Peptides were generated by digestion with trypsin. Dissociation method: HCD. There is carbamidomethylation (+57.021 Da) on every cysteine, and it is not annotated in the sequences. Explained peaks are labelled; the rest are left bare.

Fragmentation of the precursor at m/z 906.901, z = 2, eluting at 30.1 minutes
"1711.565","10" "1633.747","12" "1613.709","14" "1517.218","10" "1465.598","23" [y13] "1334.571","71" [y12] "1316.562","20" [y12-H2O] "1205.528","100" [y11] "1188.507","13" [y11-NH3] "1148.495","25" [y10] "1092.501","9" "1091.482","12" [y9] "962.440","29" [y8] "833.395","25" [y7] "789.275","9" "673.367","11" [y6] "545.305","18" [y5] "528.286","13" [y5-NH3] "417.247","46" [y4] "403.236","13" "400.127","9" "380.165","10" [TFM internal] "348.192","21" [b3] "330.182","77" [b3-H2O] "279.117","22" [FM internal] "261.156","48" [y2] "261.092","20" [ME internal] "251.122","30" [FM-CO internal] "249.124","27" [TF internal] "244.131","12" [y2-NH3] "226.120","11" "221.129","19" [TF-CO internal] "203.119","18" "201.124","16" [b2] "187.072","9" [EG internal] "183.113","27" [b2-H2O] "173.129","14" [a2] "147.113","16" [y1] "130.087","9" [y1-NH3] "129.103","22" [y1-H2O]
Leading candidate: VTFMEGGEECQQGVNK
Reliability: 99%
Elemental formula: C74H117N21O28S2; Neutral mass: 1811.787 Da; Order taken from the database: V1-T2, G13-V14